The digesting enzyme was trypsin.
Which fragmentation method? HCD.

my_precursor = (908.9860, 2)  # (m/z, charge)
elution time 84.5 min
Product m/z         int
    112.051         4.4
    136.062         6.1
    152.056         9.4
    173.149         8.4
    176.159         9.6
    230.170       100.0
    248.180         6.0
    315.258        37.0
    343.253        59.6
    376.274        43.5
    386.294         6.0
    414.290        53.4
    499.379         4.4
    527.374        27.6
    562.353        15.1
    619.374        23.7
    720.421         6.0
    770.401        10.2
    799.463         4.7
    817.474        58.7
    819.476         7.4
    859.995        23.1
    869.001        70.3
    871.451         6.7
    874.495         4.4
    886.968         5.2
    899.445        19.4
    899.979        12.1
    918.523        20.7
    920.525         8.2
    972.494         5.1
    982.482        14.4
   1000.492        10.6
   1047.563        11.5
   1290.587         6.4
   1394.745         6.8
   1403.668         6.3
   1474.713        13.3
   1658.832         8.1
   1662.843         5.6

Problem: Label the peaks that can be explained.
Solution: 376.274 (y1), 562.353 (y2), 619.374 (y3), 720.421 (y4), 817.474 (y5), 918.523 (y6), 1047.563 (y7), 1290.587 (y8), 1403.668 (y9), 1474.713 (y10), 343.253 (b1), 414.290 (b2), 527.374 (b3), 770.401 (b4), 899.445 (b5), 1000.492 (b6), 799.463 (y5-H2O), 982.482 (b6-H2O), 315.258 (a1), 386.294 (a2), 499.379 (a3), 871.451 (a5), 972.494 (a6), 859.995 (parent-H3PO4^2), 899.979 (parent-H2O^2), 230.170 (whole tag)

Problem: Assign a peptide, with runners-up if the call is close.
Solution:
1. (+229.16)-IALY(+79.97)ETPTGWK(+229.16) | firm, 99%